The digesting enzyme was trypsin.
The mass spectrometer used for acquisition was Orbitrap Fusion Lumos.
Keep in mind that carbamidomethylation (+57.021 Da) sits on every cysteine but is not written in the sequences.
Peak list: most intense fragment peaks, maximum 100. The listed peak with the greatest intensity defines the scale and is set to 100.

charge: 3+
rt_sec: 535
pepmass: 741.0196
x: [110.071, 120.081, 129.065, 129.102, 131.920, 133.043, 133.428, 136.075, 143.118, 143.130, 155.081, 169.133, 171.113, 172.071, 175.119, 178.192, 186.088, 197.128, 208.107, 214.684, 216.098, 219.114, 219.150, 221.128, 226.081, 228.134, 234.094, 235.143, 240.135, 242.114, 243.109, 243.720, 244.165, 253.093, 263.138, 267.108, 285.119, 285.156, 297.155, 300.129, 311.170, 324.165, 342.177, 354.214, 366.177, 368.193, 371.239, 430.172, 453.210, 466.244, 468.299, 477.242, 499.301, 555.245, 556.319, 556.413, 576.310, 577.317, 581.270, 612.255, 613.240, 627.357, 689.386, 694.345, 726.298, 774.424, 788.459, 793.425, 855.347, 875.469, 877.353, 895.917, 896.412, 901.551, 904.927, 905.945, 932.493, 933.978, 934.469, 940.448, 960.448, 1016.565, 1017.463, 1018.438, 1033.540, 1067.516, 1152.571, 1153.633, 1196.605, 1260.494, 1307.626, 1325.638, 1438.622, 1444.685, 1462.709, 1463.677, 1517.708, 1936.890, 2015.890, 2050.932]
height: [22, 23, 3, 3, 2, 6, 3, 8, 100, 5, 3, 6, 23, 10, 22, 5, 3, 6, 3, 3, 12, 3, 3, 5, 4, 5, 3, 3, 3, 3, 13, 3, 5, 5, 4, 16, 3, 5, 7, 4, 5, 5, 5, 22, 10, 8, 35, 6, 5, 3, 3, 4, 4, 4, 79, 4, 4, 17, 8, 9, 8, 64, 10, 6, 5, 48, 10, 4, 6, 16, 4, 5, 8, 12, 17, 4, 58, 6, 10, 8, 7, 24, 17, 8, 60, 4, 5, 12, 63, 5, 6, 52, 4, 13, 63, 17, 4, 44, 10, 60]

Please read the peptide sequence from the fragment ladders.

The uncharged mass of the precursor at m/z 741.0196 (3+) is 2220.037 Da.

y series from the C-terminal end, starting value H2O + H+ (19.018):
y1 175.119: +156.101 = R
y3 371.239: +196.120 = a gap (could be P + V, in either order)
y4 499.301: +128.062 = Q
y5 556.319: +57.018 = G
y6 627.357: +71.038 = A
y7 774.424: +147.067 = F
y8 875.469: +101.045 = T
y9 932.493: +57.024 = G
y10 1033.540: +101.047 = T
y11 1196.605: +163.065 = Y
y12 1325.638: +129.033 = E
y13 1462.709: +137.071 = H
y ion 1936.890: +474.181 = a gap, not read here
y ion 2050.932: +114.042 = N
Between the last y ion and the whole peptide (MH+): 170.11 = a gap (could be A + V, or G + L/I, in either order)

For the b series, read from the N-terminus and start from a proton (1.007):
b2 171.113: +170.106 = a gap (could be A + V, or G + L/I, in either order)
b3 285.156: +114.043 = N
b4 342.177: +57.021 = G
b ion 896.412: +554.235 = a gap, not read here

Between the cleavages of b 342.177 and y 1462.709, by the precursor mass: 417.17 = a gap, not read here

That gives [gap 170.106]NG[gap 417.17]HEYTGTFAGQ[gap 196.120]R; these steps do not settle the rest.

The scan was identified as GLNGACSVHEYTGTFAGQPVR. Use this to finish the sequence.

The gap of 170.106 is GL, calculated 170.106.
The gap of 417.17 is AC[+57.0215]SV, calculated 417.168.
The gap of 196.120 is PV, calculated 196.121.
Whole peptide: calculated 2220.038 Da, measured 2220.037.

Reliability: 99%
Fragment assignments:
110.07 → imm(H)
120.08 → imm(F)
129.07 → internal-GA
133.04 → imm(C(cam))
136.08 → imm(Y)
143.12 → a(2)
169.13 → internal-PV-CO
171.11 → b(2)
172.07 → internal-NG
175.12 → y(1)
186.09 → internal-GQ
197.13 → internal-PV
219.11 → internal-FA
228.13 → internal-LN
243.11 → internal-NGA
267.11 → internal-HE
285.16 → b(3)
324.17 → b(4)-H2O
342.18 → b(4)
354.21 → y(3)-NH3
366.18 → internal-VHE
371.24 → y(3)
430.17 → internal-HEY
453.21 → internal-SVHE
499.30 → y(4)
556.32 → y(5)
627.36 → y(6)
774.42 → y(7)
875.47 → y(8)
895.92 → y(16)-H2O(2+)
896.41 → b(9)
904.93 → y(16)(2+)
932.49 → y(9)
940.45 → y(17)(2+)
960.45 → y(18)-NH3(2+)
1017.46 → y(19)-NH3(2+)
1033.54 → y(10)
1196.61 → y(11)
1307.63 → y(12)-H2O
1325.64 → y(12)
1444.69 → y(13)-H2O
1462.71 → y(13)
1936.89 → y(18)
2050.93 → y(19)